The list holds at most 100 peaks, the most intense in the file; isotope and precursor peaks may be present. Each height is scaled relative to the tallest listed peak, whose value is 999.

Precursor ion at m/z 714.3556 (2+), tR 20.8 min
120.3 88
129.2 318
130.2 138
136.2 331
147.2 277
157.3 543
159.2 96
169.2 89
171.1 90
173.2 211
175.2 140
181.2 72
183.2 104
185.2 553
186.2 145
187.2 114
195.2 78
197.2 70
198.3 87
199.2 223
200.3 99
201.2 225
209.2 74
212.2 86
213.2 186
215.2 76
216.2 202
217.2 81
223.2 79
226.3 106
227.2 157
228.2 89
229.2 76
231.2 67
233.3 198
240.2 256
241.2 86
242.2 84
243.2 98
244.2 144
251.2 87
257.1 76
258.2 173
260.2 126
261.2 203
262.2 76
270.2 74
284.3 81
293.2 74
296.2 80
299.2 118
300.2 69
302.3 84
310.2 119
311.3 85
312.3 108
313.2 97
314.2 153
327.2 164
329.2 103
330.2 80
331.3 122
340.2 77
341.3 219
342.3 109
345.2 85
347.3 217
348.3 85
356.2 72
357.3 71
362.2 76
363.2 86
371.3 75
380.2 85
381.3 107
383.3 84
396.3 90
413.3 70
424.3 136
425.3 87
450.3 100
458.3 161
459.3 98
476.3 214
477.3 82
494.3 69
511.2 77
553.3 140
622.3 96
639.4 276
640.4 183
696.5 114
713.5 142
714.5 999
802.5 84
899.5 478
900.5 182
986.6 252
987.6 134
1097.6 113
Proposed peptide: LAEQSPYYESLK (99%)
Modified residues: none | Elemental formula: C65H98N14O22 | Monoisotopic mass: 1426.6980 Da | Mass error: -1.0 ppm | Matched intensity: 35% | Source protein: Heat shock protein 75 kDa, mitochondrial (LOC550968, A0A7M7RA97) | Position in protein: 503-514 | Organism: Apis mellifera | Precursor neutral mass: 1426.697 Da | Specificity: one end was not made by the enzyme | Order not fixed by the main ion series: L1-A2
Annotated peaks: 129.2 [y1-H2O], 136.2 [Imm-Y], 147.2 [y1], 157.3 [a2], 185.2 [b2], 243.2 [y2-NH3], 260.2 [y2], 296.2 [b3-H2O], 314.2 [b3], 329.2 [y3-H2O], 347.3 [y3], 424.3 [b4-H2O], 450.3 [y7 2+], 458.3 [y4-H2O], 476.3 [y4], 477.3 [y4 isotope], 622.3 [y5-NH3 or y10 2+], 639.4 [y5], 802.5 [y6], 899.5 [y7], 900.5 [y7 isotope], 986.6 [y8], 987.6 [y8 isotope], 1097.6 [y9-NH3]

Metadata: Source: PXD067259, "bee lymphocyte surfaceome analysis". Biological source: Apis mellifera. Experimental condition: material: hemocytes; extract: cell-surface tryptic shaving peptides. Digestion: trypsin. Setup: Orbitrap Exploris 240, HCD. Fragment m/z values are accurate only to about 0.5.